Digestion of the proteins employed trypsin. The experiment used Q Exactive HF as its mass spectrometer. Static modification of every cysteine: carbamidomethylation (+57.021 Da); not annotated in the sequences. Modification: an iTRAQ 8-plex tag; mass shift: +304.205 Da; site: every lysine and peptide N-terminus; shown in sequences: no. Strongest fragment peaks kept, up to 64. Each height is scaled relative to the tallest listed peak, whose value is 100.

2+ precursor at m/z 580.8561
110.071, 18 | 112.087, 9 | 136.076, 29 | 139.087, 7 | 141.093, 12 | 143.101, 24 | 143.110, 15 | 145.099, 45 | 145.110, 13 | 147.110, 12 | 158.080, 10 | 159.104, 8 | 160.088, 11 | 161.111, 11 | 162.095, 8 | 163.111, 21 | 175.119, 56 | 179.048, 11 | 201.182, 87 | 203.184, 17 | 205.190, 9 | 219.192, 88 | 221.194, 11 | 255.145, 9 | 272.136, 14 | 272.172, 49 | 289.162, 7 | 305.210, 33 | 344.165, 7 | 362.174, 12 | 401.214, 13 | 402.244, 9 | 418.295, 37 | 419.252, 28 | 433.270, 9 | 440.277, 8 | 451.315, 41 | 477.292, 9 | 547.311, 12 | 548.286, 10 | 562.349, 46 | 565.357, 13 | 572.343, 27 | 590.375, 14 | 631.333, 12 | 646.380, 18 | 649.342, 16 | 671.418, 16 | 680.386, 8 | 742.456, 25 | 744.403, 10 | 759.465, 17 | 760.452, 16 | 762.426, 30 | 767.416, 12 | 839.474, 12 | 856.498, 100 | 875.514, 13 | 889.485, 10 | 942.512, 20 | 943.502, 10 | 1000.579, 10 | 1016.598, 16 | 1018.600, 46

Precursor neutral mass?
Result 1159.698 Da; calc: (m/z − 1.00728) × 2.

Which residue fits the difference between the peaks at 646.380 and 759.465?
Taking the difference yields 113.085, in agreement with leucine or isoleucine (L/I), residue mass 113.084.

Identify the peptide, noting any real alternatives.
NAGVLLNR, probability 0.99

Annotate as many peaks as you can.
112.087: imm. R-NH3
175.119: y1
272.136: y2-NH3
289.162: y2
305.210: whole tag
402.244: y3
419.252: b1
547.311: b3
572.343: parent-NH3 2+
646.380: b4
671.418: y6
742.456: y7
759.465: b5